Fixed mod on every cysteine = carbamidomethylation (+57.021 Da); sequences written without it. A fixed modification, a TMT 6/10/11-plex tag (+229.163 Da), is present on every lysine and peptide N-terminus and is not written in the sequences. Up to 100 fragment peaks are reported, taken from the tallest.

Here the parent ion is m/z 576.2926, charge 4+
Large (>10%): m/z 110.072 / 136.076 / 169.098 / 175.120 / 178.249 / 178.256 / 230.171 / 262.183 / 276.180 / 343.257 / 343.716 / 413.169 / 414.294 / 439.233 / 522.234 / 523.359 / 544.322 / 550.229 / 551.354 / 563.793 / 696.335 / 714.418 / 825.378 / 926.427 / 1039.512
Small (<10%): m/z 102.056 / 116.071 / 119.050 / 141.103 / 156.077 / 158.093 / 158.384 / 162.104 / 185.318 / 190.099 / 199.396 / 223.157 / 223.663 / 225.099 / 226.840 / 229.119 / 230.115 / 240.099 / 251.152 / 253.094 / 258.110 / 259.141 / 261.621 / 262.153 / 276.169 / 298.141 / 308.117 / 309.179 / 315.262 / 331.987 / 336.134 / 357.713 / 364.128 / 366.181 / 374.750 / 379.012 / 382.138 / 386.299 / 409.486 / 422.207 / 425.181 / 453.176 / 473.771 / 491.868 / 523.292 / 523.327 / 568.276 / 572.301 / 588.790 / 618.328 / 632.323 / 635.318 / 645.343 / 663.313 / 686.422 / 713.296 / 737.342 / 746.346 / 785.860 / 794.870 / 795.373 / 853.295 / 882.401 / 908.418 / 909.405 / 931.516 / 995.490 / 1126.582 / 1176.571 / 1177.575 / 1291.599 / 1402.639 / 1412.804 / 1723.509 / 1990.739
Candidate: LAHYPAEDHLTEQEYTR, high
PTMs: only the fixed ones | Theoretical neutral mass: 2301.1229 Da | Explained intensity: 81% | Cleavages seen: 15 of 16 | Source protein: Adenosylcobinamide kinase (Dhaf_3286, B8G2F4) | Position in protein: 95-111 | Measured neutral mass: 2301.141 Da | Termini: one end was not made by the enzyme | Order not fixed by the main ion series: A6-E7
Fragment annotation: immonium E 102.056, immonium H 110.072, immonium Y 136.076, int(PA-CO) 141.103, y1-NH3 158.093, int(PA) 169.098, y1 175.120, int(HL-CO) 223.157, int(DH-CO) 225.099, int(EQ-CO) 230.115, whole tag 230.171, int(EQ-H2O) 240.099, int(HL) 251.152, int(DH) 253.094, int(EQ) 258.110, y2-NH3 259.141, y2 276.169, b3^2 276.180, int(PAE) 298.141, a1 315.262, b1 343.257, b4^2 357.713, int(EDH-H2O) 364.128, int(DHL) 366.181, int(EDH) 382.138, a2 386.299, int(PAED) 413.169, b2 414.294, y3-NH3 422.207, y3 439.233, int(AEDH) 453.176, a3 523.359, int(PAEDH) 550.229, b3 551.354, b8^2 563.793, y4 568.276, y9^2 588.790, b9^2 632.323, int(PAEDHL) 663.313, a4 686.422, y5 696.335, b4 714.418, y12-H2O^2 737.342, y12^2 746.346, y13-H2O^2 785.860, y13^2 794.870, y6 825.378, y7-H2O 908.418, y7-NH3 909.405, y7 926.427, y8 1039.512, b8 1126.582, y9 1176.571, y9 13C 1177.575, y10 1291.599, y11-H2O 1402.639

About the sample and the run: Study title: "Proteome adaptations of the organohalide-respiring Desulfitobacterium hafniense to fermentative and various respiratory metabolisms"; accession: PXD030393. The sample is from Desulfitobacterium hafniense DCB-2. Conditions of this sample: strain: DCB-2; material: cells; extract: OFF-Gel peptide fraction; fraction: 03. The protein sample was treated with trypsin for digestion. Recorded with HCD fragmentation (instrument: Orbitrap Fusion Lumos).